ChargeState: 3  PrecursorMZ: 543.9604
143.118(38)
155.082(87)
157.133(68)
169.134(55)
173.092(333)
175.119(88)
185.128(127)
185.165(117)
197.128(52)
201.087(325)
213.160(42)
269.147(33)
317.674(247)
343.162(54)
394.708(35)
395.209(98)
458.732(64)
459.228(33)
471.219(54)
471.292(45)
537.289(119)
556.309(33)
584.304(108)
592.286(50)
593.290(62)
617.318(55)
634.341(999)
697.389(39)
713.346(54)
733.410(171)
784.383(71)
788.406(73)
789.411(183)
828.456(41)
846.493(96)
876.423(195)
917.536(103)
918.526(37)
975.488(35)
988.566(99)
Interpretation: AELGGDVAALVPPQHR
Confidence in the match: confident
Elemental formula: C71H116N22O22; Theoretical neutral mass: 1628.8635 Da; Precursor error: -2.5 ppm; Intensity explained: 72%; Bonds covered: 8 of 15; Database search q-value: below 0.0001; From protein: Translocation and assembly module TamB C-terminal domain-containing protein (Pden_2678, A1B5H1)
Annotated peaks:
- internal AL-CO, 157.133
- internal VP-CO, 169.134
- a2, 173.092
- y1, 175.119
- internal AL, 185.128
- internal LV-CO, 185.165
- internal VP, 197.128
- b2, 201.087
- internal LV, 213.160
- y4^2, 269.147
- y5^2, 317.674
- internal LGGD, 343.162
- y4, 537.289
- y5-NH3, 617.318
- y5, 634.341
- b8, 713.346
- y6, 733.410
- b9, 784.383
- y7, 846.493
- y8, 917.536
- y9, 988.566

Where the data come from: Species sampled: Paracoccus denitrificans SD1. The sample: material: cells. Cleaved with trypsin. Fragmentation by HCD; spectra measured on Orbitrap Exploris 480.